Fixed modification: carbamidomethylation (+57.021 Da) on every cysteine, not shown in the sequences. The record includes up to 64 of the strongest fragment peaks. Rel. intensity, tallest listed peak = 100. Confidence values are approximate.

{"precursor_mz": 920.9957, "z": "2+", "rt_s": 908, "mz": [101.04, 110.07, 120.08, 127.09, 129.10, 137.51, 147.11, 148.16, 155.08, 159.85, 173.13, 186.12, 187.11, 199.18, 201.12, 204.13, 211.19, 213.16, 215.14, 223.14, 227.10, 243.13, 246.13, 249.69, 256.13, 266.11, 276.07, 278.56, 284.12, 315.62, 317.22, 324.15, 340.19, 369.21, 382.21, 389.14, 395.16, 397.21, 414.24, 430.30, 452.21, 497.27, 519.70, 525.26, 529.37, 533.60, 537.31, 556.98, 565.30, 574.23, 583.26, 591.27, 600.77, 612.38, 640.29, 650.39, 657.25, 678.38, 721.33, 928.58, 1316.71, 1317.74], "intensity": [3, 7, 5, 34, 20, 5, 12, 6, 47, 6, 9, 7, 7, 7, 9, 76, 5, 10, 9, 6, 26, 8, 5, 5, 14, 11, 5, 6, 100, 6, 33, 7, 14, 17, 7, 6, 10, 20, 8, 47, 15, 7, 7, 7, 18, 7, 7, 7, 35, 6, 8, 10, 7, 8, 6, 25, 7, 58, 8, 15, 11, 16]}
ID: GPELQDCLGQTLVLIGK
Certainty: 0.99
Next best: none found
Modified residues: only the fixed ones
Calculated monoisotopic mass: 1839.9764 Da
Matched intensity: 61%
Backbone bonds with an ion: 11 of 16
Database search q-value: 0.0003
Order not fixed by the main ion series: G1-P2, C7-L8, G9-L12
Peaks accounted for: 127.09 is a2, 129.10 is y1-H2O, 147.11 is y1, 155.08 is b2, 186.12 is y2-H2O, 187.11 is y2-NH3, 204.13 is y2, 213.16 is LV internal, 215.14 is TL internal, 227.10 is PE internal, 243.13 is EL internal, 256.13 is a3, 266.11 is b3-H2O, 284.12 is b3, 317.22 is y3, 340.19 is PEL internal, 369.21 is a4, 397.21 is b4, 430.30 is y4, 525.26 is b5, 529.37 is y5, 640.29 is b6, 928.58 is y9, 1316.71 is y12

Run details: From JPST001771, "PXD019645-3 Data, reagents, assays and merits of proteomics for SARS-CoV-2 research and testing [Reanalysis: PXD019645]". Sample details: material: cells. The protein sample was treated with trypsin for digestion. The data come from Orbitrap Fusion Lumos.